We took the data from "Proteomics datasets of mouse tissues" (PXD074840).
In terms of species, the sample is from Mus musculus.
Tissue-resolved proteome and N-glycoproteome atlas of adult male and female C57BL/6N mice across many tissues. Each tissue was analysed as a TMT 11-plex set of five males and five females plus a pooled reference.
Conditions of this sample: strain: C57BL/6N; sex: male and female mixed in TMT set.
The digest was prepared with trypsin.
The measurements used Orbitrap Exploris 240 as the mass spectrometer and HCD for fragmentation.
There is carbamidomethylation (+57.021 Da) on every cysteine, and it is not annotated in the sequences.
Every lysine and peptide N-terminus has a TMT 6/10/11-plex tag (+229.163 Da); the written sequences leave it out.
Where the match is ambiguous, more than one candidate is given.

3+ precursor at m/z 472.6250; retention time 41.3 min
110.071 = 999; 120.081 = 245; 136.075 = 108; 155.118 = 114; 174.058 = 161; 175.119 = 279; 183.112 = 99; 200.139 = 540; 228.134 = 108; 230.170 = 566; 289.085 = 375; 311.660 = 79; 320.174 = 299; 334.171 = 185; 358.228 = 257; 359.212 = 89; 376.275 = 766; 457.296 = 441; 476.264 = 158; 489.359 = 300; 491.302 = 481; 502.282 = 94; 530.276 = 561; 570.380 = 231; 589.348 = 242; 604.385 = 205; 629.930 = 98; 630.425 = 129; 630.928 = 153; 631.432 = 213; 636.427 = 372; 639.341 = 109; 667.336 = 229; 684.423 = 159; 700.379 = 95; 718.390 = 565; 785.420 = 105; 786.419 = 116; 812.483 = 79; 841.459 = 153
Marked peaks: y1 = 376.28 | y2 = 491.30 | y3 = 604.39 | b1 = 358.23 | b2 = 457.30 | b3 = 570.38 | b4 = 684.42 | b5 = 812.48 | cleaved tag = 230.17
Proposed peptides:
1. QVLNQIDK [very high, 99%]
Calculated monoisotopic mass: 1414.8550 Da | Intensity explained: 30% | Bond coverage: 7 of 7 | Species: Mus musculus